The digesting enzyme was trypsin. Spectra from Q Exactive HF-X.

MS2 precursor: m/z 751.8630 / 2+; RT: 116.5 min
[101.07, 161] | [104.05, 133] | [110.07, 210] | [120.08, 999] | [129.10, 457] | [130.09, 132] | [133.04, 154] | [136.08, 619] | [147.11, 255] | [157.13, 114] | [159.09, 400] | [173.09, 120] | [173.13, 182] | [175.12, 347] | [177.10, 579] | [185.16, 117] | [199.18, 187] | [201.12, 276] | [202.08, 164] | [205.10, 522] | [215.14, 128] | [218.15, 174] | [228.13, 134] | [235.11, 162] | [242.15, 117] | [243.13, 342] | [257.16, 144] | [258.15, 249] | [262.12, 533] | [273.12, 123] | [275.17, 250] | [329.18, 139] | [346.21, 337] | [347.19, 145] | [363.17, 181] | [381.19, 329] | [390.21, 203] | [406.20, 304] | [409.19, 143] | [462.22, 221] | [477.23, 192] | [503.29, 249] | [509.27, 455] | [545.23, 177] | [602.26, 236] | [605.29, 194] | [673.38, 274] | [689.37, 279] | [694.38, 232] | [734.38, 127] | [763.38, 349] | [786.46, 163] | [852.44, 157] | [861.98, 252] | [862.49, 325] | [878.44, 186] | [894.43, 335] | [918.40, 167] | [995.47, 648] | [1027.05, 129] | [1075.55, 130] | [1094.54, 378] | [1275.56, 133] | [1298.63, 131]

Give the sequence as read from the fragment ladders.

A neutral mass of 1501.711 Da follows from the precursor at m/z 751.8630 with charge 2+.

y ions in order from the C-terminus, measured from water plus a proton (19.018):
y1 147.11: +128.09 = K
y2 218.15: +71.04 = A
y3 347.19: +129.04 = E
y4 462.22: +115.03 = D
y(n) 763.38: +301.16 = a gap (residues unknown)
y(n) 894.43: +131.05 = M
y(n) 995.47: +101.04 = T
y(n) 1094.54: +99.07 = V
y(n) 1298.63: +204.09 = a gap that fits F + G (order open)
From the end of the y ladder to the whole peptide (MH+): 204.09 = a gap that fits F + G (order open)

Series: b; read from: N-terminus; start: a proton (1.007):
b2 205.10: +204.09 = a gap that fits F + G (order open)
b3 262.12: +57.02 = G
b4 409.19: +147.07 = F

Combined: <204.09>GFVTM<301.16>DEAK. These steps give only the mass of each gap.

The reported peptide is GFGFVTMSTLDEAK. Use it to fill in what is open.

Gap 204.09 -> GF (204.090)
Gap 301.16 -> STL (301.164)
Total: 1501.712 Da calculated, 1501.711 Da from the precursor.

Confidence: secure, 99%
Annotated peaks: {"104.05": "imm(M)", "120.08": "imm(F)", "129.10": "y1-H2O+", "130.09": "y1-NH3+", "147.11": "y1+", "177.10": "a2+", "201.12": "y2-NH3+", "205.10": "b2+", "218.15": "y2+", "262.12": "b3+", "329.18": "y3-H2O+", "347.19": "y3+", "381.19": "a4+", "409.19": "b4+", "462.22": "y4+", "763.38": "y7+", "894.43": "y8+", "995.47": "y9+", "1094.54": "y10+", "1298.63": "y12+"}